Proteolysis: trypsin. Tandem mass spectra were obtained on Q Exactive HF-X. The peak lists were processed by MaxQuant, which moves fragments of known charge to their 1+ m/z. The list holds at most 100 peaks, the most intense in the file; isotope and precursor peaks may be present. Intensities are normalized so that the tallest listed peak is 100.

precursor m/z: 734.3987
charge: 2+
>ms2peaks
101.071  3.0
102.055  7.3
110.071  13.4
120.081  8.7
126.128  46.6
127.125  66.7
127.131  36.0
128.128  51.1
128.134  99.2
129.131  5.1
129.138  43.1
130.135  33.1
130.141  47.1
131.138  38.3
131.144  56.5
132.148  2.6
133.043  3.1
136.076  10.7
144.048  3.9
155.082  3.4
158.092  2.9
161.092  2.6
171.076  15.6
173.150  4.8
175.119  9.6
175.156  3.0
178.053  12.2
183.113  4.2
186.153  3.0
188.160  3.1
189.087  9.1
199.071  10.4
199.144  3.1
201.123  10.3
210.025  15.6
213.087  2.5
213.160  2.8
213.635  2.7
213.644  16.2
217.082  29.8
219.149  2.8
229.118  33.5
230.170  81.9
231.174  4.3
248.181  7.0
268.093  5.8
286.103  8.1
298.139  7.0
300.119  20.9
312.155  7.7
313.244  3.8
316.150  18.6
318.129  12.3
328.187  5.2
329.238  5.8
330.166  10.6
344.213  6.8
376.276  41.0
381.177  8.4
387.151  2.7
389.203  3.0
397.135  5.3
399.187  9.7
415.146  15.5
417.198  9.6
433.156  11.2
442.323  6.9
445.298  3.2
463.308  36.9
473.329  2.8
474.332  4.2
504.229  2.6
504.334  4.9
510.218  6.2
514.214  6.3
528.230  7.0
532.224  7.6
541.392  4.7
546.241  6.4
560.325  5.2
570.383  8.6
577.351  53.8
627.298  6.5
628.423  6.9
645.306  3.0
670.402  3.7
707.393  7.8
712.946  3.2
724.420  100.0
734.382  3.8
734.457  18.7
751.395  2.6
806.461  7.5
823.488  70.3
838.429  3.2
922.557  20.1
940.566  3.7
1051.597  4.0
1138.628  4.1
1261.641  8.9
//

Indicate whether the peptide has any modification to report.
Yes, the peptide has a TMT 6/10/11-plex tag on K11.

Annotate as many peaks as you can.
376.276 (y1 +K(+229.16)); 463.308 (y2 +S); 577.351 (y3 +N); 724.420 (y4 +F); 823.488 (y5 +V); 922.557 (y6 +V); 1051.597 (y7 +E); 1138.628 (y8 +S); 229.118 (b2 +LD); 330.166 (b3 +T); 417.198 (b4 +S); 546.241 (b5 +E); 645.306 (b6 +V); 445.298 (y2-H2O); 560.325 (y3-NH3); 707.393 (y4-NH3); 806.461 (y5-NH3); 312.155 (b3-H2O); 399.187 (b4-H2O); 528.230 (b5-H2O); 627.298 (b6-H2O); 201.123 (a2); 389.203 (a4); 161.092 (internal TS-CO); 171.076 (internal TS-H2O); 189.087 (internal TS); 199.071 (internal DT-H2O); 199.144 (internal VV); 217.082 (internal DT); 298.139 (internal SEV-H2O); 300.119 (internal TSE-H2O); 316.150 (internal SEV); 318.129 (internal TSE); 328.187 (internal EVV); 433.156 (internal DTSE); 102.055 (immonium E); 120.081 (immonium F); 230.170 (whole tag); 126.128 (tag reporter); 127.125 (tag reporter); 127.131 (tag reporter); 128.128 (tag reporter); 128.134 (tag reporter); 129.131 (tag reporter); 129.138 (tag reporter); 130.135 (tag reporter); 130.141 (tag reporter); 131.138 (tag reporter); 131.144 (tag reporter); 132.148 (tag reporter 13C); 231.174 (whole tag 13C)

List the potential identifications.
1. LDTSEVVFNSK(+229.16) [0.99]

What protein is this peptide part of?
Galectin-7 (LGALS7, P47929), residues 55 to 65.

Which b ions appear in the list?
b2, b3, b4, b5 and b6.